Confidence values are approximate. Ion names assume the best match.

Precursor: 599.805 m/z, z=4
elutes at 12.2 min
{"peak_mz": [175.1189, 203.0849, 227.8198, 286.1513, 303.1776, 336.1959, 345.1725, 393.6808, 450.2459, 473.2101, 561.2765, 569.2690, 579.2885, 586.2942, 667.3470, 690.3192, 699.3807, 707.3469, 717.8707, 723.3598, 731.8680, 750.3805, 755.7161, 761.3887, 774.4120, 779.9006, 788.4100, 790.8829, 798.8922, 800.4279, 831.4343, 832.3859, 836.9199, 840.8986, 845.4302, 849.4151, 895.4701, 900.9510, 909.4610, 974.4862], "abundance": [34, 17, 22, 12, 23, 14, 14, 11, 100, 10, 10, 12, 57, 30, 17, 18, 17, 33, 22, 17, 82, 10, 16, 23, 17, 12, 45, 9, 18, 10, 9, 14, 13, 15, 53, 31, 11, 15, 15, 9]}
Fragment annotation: y1 at 175.1189; y2-NH3 at 286.1513; y2 at 303.1776; y5-H2O²⁺ at 345.1725; y3 at 450.2459; b4 at 473.2101; y4-H2O at 561.2765; b5-NH3 at 569.2690; y4 at 579.2885; b5 at 586.2942; b11²⁺ at 667.3470; y5-NH3 at 690.3192; b6 at 699.3807; y5 at 707.3469; b12-NH3²⁺ at 723.3598; b12²⁺ at 731.8680; y18³⁺ at 761.3887; b13-NH3²⁺ at 779.9006; b13²⁺ at 788.4100; y12²⁺ at 798.8922; b7 at 800.4279; b14-NH3²⁺ at 836.9199; y13-NH3²⁺ at 840.8986; b14²⁺ at 845.4302; y13²⁺ at 849.4151; b15-NH3²⁺ at 900.9510; b15²⁺ at 909.4610
Peptide: NSDRLITYVRDELNQEFQR - 99%
Matched intensity: 80%
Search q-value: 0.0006

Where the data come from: The protease used was trypsin. The instrument in this experiment was Orbitrap Exploris 240.